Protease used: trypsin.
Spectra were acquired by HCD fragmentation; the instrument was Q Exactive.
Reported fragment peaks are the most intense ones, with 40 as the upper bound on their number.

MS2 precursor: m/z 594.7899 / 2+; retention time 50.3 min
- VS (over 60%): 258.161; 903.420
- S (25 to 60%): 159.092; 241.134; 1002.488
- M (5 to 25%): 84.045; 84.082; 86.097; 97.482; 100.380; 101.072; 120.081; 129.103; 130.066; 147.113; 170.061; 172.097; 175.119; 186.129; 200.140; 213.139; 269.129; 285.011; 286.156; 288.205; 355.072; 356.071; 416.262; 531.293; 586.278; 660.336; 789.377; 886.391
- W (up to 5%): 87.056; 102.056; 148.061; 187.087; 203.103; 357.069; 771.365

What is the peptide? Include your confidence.
#1 WVNEEDQLR	0.99

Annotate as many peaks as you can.
84.045 E-H2O immonium
86.097 L/I immonium
87.056 N immonium
101.072 Q immonium
102.056 E immonium
159.092 W immonium
175.119 y1
258.161 a2
286.156 b2
288.205 y2
416.262 y3
531.293 y4
586.278 precursor-NH3++
660.336 y5
771.365 y6-H2O
789.377 y6
886.391 y7-NH3
903.420 y7
1002.488 y8